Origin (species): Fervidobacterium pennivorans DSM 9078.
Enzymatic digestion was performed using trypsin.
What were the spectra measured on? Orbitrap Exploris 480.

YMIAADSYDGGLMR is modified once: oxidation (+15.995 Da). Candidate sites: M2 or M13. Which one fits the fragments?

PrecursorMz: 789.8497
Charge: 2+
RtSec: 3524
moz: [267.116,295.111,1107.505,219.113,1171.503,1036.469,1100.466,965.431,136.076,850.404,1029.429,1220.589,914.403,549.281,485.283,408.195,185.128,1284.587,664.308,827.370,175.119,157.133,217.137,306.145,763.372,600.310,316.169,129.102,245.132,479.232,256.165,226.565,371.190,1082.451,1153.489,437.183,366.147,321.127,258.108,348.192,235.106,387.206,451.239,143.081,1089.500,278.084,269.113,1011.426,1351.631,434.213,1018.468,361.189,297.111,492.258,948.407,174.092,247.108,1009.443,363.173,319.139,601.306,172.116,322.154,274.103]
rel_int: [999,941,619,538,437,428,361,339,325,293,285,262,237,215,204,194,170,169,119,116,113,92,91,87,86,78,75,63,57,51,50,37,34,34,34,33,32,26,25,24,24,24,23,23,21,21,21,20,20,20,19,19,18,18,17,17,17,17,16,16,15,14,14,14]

The modification is on M13: YMIAADSYDGGLM[+15.9949]R. With the modification on M13 there is a fit to b2 at 295.111, y10 at 1100.466 and y11 at 1171.503; with it on M2 there is not.

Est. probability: 0.99
Peak identities:
136.08  immonium Y
143.08  internal AA
157.13  internal IA-CO
175.12  y1
185.13  internal IA
217.14  internal MI-CO
245.13  internal MI
256.17  internal IAA
258.11  internal AAD
267.12  a2
274.10  internal ADS
295.11  b2
316.17  internal MIA
322.15  y2
371.19  internal IAAD
387.21  internal MIAA
408.20  b3
451.24  a4
479.23  b4
485.28  y5-CH4SO
492.26  y4
549.28  y5
600.31  y6-CH4SO
664.31  y6
763.37  y7-CH4SO
827.37  y7
850.40  y8-CH4SO
914.40  y8
965.43  y9-CH4SO
1011.43  y9-H2O
1029.43  y9
1036.47  y10-CH4SO
1082.45  y10-H2O
1100.47  y10
1107.51  y11-CH4SO
1153.49  y11-H2O
1171.50  y11
1220.59  y12-CH4SO
1284.59  y12
1351.63  y13-CH4SO